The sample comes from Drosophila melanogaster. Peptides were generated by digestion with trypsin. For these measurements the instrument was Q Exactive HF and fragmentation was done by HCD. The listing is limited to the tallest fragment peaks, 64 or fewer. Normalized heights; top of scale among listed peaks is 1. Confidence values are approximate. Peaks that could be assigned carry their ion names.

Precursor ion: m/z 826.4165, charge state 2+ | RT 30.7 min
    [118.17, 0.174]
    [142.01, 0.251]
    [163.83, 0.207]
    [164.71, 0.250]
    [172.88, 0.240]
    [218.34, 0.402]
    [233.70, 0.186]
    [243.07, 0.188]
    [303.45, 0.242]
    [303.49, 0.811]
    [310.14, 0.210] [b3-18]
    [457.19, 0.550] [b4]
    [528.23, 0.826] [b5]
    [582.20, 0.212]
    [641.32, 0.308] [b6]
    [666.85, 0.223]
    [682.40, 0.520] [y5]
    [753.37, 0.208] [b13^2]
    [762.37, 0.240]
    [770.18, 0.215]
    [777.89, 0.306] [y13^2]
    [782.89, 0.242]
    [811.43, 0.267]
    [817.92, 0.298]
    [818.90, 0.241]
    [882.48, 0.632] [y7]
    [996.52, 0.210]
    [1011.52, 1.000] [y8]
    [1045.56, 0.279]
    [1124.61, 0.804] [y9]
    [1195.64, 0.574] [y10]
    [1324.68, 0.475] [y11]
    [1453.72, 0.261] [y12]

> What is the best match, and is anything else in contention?
PTEEAIEAEHRLEK - confident, 99%

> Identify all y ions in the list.
y5, y7, y8, y9, y10, y11, y12 and y13.

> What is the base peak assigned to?
mz=1011.52; ion=y8; description=the last 8 residues (EAEHRLEK), charge 1+